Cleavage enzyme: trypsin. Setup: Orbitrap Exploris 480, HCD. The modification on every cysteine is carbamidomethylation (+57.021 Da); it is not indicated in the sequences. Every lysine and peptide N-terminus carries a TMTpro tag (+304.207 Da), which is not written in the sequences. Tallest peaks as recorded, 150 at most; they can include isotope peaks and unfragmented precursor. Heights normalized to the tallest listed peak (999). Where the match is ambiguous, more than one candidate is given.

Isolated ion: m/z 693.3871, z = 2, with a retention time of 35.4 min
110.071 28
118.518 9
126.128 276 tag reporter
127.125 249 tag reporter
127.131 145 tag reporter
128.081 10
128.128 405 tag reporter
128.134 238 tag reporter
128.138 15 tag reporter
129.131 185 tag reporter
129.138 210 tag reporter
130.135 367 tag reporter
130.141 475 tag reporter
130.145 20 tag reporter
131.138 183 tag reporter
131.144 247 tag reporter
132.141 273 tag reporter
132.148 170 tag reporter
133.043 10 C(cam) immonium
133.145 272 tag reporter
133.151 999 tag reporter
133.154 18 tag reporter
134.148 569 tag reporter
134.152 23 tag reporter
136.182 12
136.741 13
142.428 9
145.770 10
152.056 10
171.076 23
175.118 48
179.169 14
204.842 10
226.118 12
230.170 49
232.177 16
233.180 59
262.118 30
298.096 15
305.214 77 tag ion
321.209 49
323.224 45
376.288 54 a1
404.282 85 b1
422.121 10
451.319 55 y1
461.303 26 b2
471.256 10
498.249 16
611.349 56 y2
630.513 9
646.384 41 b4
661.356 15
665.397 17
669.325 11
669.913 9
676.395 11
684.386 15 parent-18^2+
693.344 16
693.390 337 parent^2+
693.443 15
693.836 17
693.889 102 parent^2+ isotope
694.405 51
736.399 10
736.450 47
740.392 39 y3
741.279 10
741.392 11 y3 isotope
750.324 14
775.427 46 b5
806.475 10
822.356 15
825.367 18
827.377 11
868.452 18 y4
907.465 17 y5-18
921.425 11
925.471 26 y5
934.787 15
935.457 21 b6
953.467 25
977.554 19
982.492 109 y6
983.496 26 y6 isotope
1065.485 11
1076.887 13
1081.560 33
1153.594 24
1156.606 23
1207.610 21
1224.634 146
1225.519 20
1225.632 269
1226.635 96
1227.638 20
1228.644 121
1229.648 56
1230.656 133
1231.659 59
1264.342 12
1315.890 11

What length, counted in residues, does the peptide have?
Number of residues: 7.

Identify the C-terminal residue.
Residue: lysine (K).

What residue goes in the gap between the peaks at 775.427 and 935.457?
Peak-to-peak difference 160.030; matches cysteine (C) with carbamidomethylation, residue mass 160.031.

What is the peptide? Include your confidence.
VGGQECK (confidence 99%)